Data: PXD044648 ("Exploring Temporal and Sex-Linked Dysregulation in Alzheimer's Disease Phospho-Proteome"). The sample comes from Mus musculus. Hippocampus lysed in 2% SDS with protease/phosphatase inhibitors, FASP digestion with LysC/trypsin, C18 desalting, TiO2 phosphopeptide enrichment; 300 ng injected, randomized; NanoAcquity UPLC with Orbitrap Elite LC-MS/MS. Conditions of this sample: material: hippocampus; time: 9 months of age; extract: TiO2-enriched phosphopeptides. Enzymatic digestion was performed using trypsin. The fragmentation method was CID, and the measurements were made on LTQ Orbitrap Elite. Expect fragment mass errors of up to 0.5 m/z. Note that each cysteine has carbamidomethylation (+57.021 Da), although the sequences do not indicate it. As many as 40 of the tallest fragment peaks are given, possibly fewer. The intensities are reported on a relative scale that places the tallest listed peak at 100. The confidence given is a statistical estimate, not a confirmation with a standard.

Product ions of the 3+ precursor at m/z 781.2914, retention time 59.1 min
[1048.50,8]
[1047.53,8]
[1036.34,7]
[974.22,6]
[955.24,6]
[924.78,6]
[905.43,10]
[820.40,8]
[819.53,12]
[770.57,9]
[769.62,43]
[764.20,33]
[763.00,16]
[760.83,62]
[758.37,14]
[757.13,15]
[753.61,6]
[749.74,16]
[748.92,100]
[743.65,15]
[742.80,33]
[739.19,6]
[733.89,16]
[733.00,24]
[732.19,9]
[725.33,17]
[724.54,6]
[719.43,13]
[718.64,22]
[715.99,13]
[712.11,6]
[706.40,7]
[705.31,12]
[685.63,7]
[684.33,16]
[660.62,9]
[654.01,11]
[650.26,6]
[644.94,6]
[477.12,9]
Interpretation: TQCPAFAEMSCS[+79.9663]PCGTSDQK
Posterior probability: 0.35
Runners-up: TQCPAFAEMSCSPCGTS[+79.9663]DQK [0.10]; TQCPAFAEMSCSPCGT[+79.9663]SDQK [0.05]; TQCPAFAEMS[+79.9663]CSPCGTSDQK [0.05]
The peaks do not settle the modification site.
Neutral mass: 2340.852 Da
Fragment annotation for the first candidate: 477.12 (y4), 654.01 (y11^2+), 819.53 (y14^2+), 705.31 (b6), 905.43 (b8), 1036.34 (b9), 644.94 (y11-18^2+), 725.33 (b13-98^2+), 748.92 (precursor-98^3+), 706.40 (b6 isotope)